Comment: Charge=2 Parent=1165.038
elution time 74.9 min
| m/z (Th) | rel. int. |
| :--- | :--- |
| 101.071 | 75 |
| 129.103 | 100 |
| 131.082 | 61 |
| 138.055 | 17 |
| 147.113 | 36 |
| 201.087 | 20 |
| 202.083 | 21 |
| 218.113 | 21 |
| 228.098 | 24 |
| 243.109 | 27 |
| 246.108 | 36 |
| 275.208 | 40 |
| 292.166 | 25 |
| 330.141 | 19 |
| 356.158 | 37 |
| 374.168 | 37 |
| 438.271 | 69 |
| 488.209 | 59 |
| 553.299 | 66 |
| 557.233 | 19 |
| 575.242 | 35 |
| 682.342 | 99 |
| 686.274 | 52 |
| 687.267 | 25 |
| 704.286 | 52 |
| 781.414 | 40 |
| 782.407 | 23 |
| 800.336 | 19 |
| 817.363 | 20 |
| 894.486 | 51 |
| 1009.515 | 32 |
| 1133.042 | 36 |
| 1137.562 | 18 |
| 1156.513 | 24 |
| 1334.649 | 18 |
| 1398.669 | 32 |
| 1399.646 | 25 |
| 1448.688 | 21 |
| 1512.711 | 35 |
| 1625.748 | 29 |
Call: (+57.02)-TSQNSELNNM(+15.99)QDLVEDYKK, 0.75; something unlisted, 0.25
Measured neutral mass: 2328.061 Da
Fragment assignments: y1 at 147.113; y2 at 275.208; y3 at 438.271; y4 at 553.299; y5 at 682.342; y6 at 781.414; y7 at 894.486; y8 at 1009.515; y11 at 1398.669; y12 at 1512.711; b2 at 246.108; b3 at 374.168; b4 at 488.209; b5 at 575.242; b6 at 704.286; b7 at 817.363; y1-H2O at 129.103; b2-H2O at 228.098; b3-H2O at 356.158; b5-H2O at 557.233; b6-H2O at 686.274; b6-NH3 at 687.267; b7-NH3 at 800.336; a1 at 131.082; a2 at 218.113; prec-CH4SO++ at 1133.042; prec-NH3++ at 1156.513; int. NS at 202.083; int. QN at 243.109; int. YK at 292.166; int. SQN at 330.141; imm. Q at 101.071

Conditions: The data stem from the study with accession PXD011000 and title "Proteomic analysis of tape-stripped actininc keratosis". The specimen is from Homo sapiens. Sample conditions: material: skin stratum corneum (tape strip); clinical group: normal skin. Proteins were subjected to digestion with trypsin. MS2 spectra: HCD, acquired on Q Exactive.